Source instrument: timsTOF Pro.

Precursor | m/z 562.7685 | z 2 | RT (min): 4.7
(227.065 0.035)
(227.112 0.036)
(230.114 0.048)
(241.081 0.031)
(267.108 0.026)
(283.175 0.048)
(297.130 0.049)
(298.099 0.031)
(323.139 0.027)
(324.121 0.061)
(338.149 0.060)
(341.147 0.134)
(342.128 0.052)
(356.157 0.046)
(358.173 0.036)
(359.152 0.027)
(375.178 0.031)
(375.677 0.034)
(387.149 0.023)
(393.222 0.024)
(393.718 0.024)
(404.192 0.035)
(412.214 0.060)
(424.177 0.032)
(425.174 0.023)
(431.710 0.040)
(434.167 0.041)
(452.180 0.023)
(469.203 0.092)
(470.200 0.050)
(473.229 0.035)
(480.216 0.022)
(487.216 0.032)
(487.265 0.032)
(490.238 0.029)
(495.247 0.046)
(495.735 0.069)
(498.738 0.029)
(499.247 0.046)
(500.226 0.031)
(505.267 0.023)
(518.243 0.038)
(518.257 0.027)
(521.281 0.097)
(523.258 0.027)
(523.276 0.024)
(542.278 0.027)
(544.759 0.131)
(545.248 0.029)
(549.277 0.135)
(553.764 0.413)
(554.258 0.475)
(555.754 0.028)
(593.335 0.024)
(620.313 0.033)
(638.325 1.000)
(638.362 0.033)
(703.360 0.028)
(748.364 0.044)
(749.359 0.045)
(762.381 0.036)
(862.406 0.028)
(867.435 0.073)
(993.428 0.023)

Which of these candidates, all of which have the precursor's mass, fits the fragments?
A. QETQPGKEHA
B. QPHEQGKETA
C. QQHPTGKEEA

A.

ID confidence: almost certain, 99%
Annotated peaks:
227.112 → y2+
356.157 → y3+
638.325 → y6+
867.435 → y8+
498.738 → y9++
359.152 → b3+
487.216 → b4+
518.243 → b9++
338.149 → y3-H2O+
523.258 → y5-H2O+
620.313 → y6-H2O+
748.364 → y7-H2O+
749.359 → y7-NH3+
375.178 → y7-NH3++
241.081 → b2-NH3+
341.147 → b3-H2O+
342.128 → b3-NH3+
469.203 → b4-H2O+
230.114 → a2+
553.764 → prec-H2O++
554.258 → prec-NH3++
267.108 → EH internal
283.175 → PGK internal
412.214 → PGKE internal
549.277 → PGKEH internal